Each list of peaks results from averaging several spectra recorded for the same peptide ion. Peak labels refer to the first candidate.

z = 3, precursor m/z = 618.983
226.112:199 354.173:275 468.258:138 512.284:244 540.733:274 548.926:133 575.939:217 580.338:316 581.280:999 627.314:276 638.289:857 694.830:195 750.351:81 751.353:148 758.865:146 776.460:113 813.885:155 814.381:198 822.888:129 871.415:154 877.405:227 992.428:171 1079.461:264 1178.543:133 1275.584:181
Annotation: y4 = 512.284 | y5 +D = 627.314 | y7 +SY = 877.405 | y8 +D = 992.428 | y9 +S = 1079.461 | y10 +V = 1178.543 | y11 +P = 1275.584 | y11^2+ = 638.289 | y12^2+ +L = 694.830 | y13^2+ +Q = 758.865 | y14^2+ +Q = 822.888 | y14^3+ = 548.926 | y15^2+ +P = 871.415 | y15^3+ = 581.280 | b5 = 580.338 | b7 +PV = 776.460 | y13-NH3^2+ = 750.351 | y14-H2O^2+ = 813.885 | y14-NH3^2+ = 814.381 | internal-PQ = 226.112 | internal-PQQ = 354.173
Proposed sequence: LPQQLPVSDSYDHLSR (prob. 99%)
PTMs: none; Bonds covered: 11 of 15; Stretches of unproven order: S10-Y11, H13-R16

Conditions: Material from Zea mays was analysed. Ions fragmented via CID.